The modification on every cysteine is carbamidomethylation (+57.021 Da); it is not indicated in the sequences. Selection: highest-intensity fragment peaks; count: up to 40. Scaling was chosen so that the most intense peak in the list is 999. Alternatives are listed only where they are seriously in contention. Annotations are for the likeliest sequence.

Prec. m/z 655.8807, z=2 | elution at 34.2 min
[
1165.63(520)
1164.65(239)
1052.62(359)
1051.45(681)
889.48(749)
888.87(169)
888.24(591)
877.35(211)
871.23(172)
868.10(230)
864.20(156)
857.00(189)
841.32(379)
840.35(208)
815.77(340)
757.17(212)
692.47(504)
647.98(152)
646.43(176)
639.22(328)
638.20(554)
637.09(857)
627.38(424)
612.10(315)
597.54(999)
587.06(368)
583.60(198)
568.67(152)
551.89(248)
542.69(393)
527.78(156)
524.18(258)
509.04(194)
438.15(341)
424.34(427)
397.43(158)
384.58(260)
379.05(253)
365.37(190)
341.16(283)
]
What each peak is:
341.16	b3
637.09	y5
840.35	y7-NH3
871.23	b8-NH3
888.24	b8
1051.45	b9
1052.62	b9 13C
1164.65	b10
Peptide: RIALYGVDYLK - 0.98
Modifications: none; Formula: C62H99N15O16; Monoisotopic mass: 1309.7394 Da; Cleavages seen: 5 of 10; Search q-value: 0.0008; Protein match: Formate acetyltransferase (C8U37_10680, A0A2T5IM95); Location: 177-187; Order not fixed by the main ion series: R1-A3, L4-G6, V7-D8

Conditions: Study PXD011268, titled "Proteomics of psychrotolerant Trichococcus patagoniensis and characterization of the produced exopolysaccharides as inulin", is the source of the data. organism=Trichococcus patagoniensis. enzyme=trypsin. Setup: LTQ Orbitrap, CID. Fragment tolerance: 0.5 m/z.